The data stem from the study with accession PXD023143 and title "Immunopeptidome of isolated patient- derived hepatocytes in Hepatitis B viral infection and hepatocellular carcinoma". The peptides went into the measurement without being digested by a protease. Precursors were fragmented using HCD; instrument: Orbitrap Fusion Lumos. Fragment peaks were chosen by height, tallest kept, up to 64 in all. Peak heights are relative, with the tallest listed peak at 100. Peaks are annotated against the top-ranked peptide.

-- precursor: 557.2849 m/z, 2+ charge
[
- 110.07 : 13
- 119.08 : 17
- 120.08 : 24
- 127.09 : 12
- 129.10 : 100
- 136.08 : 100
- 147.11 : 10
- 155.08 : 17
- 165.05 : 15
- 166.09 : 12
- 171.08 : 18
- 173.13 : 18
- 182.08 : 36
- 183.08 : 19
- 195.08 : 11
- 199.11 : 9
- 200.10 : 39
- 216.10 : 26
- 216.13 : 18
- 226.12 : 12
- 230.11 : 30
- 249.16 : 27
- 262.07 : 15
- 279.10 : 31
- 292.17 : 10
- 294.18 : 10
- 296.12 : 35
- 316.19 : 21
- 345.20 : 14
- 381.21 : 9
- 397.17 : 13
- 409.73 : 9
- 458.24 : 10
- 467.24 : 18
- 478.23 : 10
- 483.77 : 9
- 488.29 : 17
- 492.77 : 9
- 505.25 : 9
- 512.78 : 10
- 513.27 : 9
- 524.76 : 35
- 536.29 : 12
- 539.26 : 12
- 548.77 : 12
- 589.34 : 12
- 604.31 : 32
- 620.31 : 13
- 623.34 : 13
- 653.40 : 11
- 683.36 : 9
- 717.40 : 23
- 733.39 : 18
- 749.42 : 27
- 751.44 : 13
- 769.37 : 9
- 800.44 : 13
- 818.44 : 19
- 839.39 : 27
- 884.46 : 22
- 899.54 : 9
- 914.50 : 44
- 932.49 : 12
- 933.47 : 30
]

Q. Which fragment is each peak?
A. 182.08 y(1) +Y; 296.12 y(2) +N; 397.17 y(3) +T; 884.46 y(7); 230.11 b(2) +TQ; 505.25 b(4) +KM[Oxidation]; 604.31 b(5) +V; 717.40 b(6) +L; 818.44 b(7) +T; 409.73 b(7)^2+; 932.49 b(8) +N; 279.10 y(2)-NH3; 653.40 b(6)-CH4SO; 800.44 b(7)-H2O; 458.24 b(8)-NH3^2+; 548.77 prec-NH3^2+; 488.29 int(KM[Oxidation]VL); 136.08 imm(Y)

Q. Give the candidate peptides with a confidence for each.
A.
1. TQKM[Oxidation]VLTNY (99%)
Probable second peptide in the scan: AQYKEISKF, 2+, precursor 557.30. Ions: 166.09 y(1); 200.10 b(2); 294.18 y(2); 381.21 y(3); 620.31 b(5); 623.34 y(5); 733.39 b(6); 751.44 y(6); 914.50 y(7)